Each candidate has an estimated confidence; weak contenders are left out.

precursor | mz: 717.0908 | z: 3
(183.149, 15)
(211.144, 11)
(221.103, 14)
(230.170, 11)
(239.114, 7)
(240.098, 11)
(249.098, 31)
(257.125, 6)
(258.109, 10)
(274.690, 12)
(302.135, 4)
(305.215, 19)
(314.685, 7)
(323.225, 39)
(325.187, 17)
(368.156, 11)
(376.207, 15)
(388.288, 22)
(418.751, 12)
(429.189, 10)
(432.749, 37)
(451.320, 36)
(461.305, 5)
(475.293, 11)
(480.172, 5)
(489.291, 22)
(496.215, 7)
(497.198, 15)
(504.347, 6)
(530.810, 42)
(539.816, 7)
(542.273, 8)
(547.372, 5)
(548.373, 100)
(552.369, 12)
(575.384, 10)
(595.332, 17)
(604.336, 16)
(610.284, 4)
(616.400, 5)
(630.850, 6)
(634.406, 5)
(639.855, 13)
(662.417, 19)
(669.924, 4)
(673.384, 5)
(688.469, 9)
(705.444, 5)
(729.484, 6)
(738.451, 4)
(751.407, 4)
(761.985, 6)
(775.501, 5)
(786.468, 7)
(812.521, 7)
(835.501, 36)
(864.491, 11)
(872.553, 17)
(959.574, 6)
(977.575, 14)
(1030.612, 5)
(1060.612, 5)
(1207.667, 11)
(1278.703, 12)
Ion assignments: {"y1 +K[TMTpro]": 451.320, "y2 +T": 552.369, "y3 +W": 738.451, "y4 +P": 835.501, "y5++ +K[TMTpro]": 634.406, "y6++ +A": 669.924, "y7++ +A": 705.444, "y8++ +L": 761.985, "b2 +QQ": 257.125, "b2-H2O": 239.114, "b2-NH3": 240.098, "b3-NH3": 368.156, "b4-H2O": 496.215, "b4-NH3": 497.198, "b5-NH3": 610.284, "tag ion": 305.215}
Best match: QQQEILAAK[TMTpro]PWTK[TMTpro], 0.99
Modified residues: a TMTpro tag on K9 and a TMTpro tag on K13
Calculated monoisotopic mass: 2148.2552 Da
Matched intensity: 21%
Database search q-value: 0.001
Measured neutral mass: 2148.251 Da
Order not fixed by the main ion series: Q3-I5

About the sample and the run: Species of origin: Mus musculus. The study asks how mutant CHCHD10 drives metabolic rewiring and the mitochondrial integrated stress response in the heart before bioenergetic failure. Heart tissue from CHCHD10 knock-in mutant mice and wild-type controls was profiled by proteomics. The sample: material: heart. Digestion protease: trypsin. Fragment spectra were generated by HCD and measured on Orbitrap Fusion Lumos.